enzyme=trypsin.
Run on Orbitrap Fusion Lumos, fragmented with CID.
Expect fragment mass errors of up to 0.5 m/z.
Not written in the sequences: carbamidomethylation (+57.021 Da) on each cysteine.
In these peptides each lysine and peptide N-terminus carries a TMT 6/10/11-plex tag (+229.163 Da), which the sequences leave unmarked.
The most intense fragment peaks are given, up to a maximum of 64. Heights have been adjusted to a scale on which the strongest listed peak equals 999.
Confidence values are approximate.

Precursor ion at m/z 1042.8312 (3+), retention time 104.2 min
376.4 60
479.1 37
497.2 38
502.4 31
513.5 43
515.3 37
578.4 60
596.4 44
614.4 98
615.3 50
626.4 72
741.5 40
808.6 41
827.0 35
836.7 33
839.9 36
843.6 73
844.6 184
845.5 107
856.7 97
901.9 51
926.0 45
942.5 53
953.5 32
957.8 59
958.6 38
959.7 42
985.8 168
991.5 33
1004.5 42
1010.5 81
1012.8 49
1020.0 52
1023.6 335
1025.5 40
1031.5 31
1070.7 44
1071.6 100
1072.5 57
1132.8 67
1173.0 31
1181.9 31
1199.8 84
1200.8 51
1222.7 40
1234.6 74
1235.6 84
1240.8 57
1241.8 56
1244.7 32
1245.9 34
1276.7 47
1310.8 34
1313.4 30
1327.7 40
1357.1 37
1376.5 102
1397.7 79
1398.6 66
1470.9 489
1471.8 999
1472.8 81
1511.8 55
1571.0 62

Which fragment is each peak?
y1 = 376.4; b3 = 502.4; y2 = 513.5; y3 = 626.4; y4 = 741.5; y11++ = 808.6; b12++ = 836.7; b6 = 843.6; y5 = 856.7; b7 = 942.5; y6 = 957.8; y7 = 1070.7; b8 = 1071.6; b8 iso1 = 1072.5; y8 = 1199.8; y8 iso1 = 1200.8; b9 = 1234.6; y9-NH3 = 1310.8; y19++ = 1313.4; y9 = 1327.7; b21++ = 1376.5; b10 = 1397.7; b10 iso1 = 1398.6; b11 = 1511.8

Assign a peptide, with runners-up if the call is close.
- NASPEDVEYYNCQQELTDDLHK (99%)